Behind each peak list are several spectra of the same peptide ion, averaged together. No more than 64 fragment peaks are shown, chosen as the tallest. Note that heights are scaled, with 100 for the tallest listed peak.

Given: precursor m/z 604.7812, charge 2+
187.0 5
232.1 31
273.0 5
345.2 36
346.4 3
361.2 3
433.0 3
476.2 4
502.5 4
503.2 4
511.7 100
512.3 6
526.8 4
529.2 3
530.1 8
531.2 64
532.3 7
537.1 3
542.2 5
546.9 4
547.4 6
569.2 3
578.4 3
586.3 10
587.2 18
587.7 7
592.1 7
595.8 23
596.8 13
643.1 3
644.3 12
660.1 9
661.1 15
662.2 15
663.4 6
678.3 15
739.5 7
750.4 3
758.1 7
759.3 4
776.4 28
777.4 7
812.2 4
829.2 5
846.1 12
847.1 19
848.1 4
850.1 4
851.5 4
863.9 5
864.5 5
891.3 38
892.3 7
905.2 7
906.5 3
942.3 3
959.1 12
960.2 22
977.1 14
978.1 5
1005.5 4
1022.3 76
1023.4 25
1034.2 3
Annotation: 232.1 = y2+ | 345.2 = y3+ | 531.2 = y4+ | 776.4 = y6+ | 891.3 = y7+ | 1022.3 = y8+ | 511.7 = y8++ | 187.0 = b2+ | 433.0 = b4+ | 678.3 = b6+ | 977.1 = b8+ | 529.2 = b5-H2O+ | 530.1 = b5-NH3+ | 660.1 = b6-H2O+ | 661.1 = b6-NH3+ | 846.1 = b7-H2O+ | 847.1 = b7-NH3+ | 960.2 = b8-NH3+ | 595.8 = prec-H2O++ | 532.3 = y4+ isotope | 777.4 = y6+ isotope | 848.1 = b7-NH3+ isotope | 892.3 = y7+ isotope | 978.1 = b8+ isotope | 1023.4 = y8+ isotope
Best hit: SVMDNMWLGR
Probability: 0.99
Chemical formula: C51H81N15O15S2 | Protein match: Galactose/methyl galactoside import ATP-binding protein MglA (mglA, P0AAG8)

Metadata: Sample source (organism): Escherichia coli. Fragmentation type: CID. Low-resolution MS/MS; allow 0.5 m/z on fragment masses.